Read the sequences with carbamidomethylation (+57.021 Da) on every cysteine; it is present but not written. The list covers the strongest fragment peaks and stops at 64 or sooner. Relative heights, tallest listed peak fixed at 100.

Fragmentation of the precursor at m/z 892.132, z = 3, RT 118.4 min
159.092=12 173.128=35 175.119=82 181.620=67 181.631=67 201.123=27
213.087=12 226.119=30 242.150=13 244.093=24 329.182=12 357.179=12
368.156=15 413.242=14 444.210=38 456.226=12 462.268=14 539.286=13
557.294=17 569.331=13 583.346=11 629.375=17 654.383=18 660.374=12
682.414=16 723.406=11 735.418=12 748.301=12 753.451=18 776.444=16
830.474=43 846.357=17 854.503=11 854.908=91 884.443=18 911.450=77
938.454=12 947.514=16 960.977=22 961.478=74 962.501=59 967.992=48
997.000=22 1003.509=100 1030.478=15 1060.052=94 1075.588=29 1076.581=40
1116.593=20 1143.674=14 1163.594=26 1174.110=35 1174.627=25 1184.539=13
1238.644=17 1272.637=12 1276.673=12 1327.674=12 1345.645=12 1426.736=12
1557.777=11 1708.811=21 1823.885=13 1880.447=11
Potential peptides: no peptide assigned
Measured neutral mass: 2673.374 Da

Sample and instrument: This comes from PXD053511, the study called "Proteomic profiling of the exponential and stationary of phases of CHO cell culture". The biological material was derived from Cricetulus griseus. Recorded for this sample: strain: CHO-K1GS (non-antibody producing); material: cell pellet; medium: CD FortiCHO with 4 mM L-glutamine; treatment: cycloheximide before harvest; dose: 100 µg/ml for 5 min; time: 96 h (exponential phase). The enzyme used for digestion was trypsin. MS instrument: Orbitrap Eclipse | fragmentation: HCD.